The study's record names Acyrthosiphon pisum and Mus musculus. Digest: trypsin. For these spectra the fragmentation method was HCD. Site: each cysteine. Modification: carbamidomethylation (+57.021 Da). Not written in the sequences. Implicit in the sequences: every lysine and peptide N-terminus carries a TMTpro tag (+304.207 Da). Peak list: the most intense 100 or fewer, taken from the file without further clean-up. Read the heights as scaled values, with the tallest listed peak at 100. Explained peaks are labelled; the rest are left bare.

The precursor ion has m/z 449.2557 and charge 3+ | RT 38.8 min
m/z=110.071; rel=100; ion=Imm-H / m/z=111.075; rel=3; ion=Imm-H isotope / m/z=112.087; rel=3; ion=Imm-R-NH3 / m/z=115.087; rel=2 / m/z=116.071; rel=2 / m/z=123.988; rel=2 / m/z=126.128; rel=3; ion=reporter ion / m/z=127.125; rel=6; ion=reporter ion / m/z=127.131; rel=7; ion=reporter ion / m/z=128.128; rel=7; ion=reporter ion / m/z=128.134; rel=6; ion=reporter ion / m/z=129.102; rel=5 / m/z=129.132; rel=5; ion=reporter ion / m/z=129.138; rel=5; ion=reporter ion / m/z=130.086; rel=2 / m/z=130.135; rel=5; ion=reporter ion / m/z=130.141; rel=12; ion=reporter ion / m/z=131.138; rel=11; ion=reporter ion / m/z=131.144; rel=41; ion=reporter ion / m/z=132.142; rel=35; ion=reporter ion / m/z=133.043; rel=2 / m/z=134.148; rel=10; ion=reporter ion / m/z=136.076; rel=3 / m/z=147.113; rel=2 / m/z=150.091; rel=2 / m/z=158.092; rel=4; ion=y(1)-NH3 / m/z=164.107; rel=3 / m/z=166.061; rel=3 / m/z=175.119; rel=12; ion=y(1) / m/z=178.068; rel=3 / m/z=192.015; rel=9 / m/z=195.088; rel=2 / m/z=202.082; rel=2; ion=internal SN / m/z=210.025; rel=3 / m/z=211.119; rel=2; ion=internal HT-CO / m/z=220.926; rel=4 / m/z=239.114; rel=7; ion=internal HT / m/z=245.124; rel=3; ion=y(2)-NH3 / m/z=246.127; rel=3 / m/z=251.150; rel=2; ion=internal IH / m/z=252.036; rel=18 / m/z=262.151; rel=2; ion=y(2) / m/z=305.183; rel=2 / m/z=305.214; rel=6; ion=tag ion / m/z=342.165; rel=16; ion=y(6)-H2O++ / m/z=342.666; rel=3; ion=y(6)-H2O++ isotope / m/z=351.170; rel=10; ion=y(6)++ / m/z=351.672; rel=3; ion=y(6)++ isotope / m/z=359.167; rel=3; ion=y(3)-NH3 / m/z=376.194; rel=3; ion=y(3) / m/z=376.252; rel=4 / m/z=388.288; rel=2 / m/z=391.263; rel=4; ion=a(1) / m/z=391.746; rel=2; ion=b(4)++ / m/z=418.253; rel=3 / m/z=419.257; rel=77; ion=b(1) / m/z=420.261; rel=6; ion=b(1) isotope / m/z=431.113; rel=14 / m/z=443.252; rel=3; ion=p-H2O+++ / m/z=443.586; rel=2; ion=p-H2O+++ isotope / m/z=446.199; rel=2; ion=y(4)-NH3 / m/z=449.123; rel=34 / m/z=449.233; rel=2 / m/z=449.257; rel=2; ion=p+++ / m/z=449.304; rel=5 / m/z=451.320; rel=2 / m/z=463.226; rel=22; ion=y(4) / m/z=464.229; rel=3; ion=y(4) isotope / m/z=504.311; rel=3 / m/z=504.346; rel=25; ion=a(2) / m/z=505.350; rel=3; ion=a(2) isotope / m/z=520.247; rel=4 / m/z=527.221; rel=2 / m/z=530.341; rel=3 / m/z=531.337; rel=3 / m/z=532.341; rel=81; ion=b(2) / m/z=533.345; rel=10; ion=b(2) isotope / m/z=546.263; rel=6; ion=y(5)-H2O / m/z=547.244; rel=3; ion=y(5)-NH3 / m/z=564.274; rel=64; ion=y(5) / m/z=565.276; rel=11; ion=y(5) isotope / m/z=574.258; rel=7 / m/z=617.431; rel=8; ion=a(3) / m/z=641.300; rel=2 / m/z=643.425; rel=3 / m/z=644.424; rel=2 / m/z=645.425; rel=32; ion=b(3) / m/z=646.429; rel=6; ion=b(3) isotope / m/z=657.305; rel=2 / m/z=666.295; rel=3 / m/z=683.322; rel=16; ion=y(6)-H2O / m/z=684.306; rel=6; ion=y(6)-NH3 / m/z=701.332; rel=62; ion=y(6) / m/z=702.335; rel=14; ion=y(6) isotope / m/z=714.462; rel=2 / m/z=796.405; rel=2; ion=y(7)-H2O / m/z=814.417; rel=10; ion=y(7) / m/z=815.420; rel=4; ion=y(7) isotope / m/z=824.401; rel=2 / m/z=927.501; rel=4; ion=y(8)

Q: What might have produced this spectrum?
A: NLIHTSNSR (prob. 99%)